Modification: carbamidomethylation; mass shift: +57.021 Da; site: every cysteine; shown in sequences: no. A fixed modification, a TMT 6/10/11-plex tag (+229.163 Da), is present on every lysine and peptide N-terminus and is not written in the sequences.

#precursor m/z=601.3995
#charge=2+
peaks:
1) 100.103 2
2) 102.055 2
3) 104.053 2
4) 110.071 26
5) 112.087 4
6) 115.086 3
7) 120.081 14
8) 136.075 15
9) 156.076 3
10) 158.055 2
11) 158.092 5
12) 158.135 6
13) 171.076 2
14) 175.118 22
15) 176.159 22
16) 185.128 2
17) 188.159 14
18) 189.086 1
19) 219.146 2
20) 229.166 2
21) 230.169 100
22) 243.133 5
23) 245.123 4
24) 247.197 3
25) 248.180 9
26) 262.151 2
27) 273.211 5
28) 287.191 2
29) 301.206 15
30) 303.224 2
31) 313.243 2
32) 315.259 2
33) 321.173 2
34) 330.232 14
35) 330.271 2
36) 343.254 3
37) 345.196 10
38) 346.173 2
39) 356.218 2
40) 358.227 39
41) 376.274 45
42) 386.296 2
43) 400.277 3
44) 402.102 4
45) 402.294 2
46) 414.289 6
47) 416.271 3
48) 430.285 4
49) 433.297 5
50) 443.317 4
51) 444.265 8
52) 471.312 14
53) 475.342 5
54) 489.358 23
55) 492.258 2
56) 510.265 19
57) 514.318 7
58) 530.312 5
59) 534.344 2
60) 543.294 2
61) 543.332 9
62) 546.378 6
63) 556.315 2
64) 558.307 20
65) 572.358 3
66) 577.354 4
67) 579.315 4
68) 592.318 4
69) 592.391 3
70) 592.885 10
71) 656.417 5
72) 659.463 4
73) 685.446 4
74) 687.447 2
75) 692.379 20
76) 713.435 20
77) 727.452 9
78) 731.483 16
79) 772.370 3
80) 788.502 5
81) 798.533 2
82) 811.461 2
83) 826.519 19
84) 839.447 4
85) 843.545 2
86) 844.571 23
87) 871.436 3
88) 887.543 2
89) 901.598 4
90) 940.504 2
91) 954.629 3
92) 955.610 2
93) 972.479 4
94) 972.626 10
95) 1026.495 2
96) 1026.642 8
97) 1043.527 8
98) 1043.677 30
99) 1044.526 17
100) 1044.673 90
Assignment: ALELAVK - 0.95
Mods: only the fixed ones
Formula: C50[13C]8H102N10[15N]2O14
Monoisotopic mass: 1200.7848 Da
Mass error: -0.3 ppm
Intensity explained: 28%
Bond coverage: 6 of 6
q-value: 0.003
Source protein: Intraflagellar transport protein 80 homolog (NEMVEDRAFT_v1g167102, A7S6M0)
Location: 701-707
Species: Nematostella vectensis
Measured neutral mass: 1200.784 Da
Residues whose order the peaks leave open: none
Explained peaks:
- y1, 376.274
- y2, 475.342
- y3, 546.378
- y4, 659.463
- y4++, 330.232
- y5, 788.502
- b1, 301.206
- b2, 414.289
- b3, 543.332
- b4, 656.417
- b5, 727.452
- b6, 826.519
- a1, 273.211
- a2, 386.296
- prec-H2O++, 592.391
- prec-NH3++, 592.885
- immonium E, 102.055
- intact tag, 230.169

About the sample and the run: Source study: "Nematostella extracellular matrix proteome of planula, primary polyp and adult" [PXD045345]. Taxonomy: Nematostella vectensis. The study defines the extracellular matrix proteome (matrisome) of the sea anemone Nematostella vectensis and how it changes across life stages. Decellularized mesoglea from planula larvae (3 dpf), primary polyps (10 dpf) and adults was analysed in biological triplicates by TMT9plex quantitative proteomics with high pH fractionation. Conditions of this sample: material: decellularized mesoglea (extracellular matrix). Proteins were subjected to digestion with trypsin. The instrument in this experiment was Q Exactive.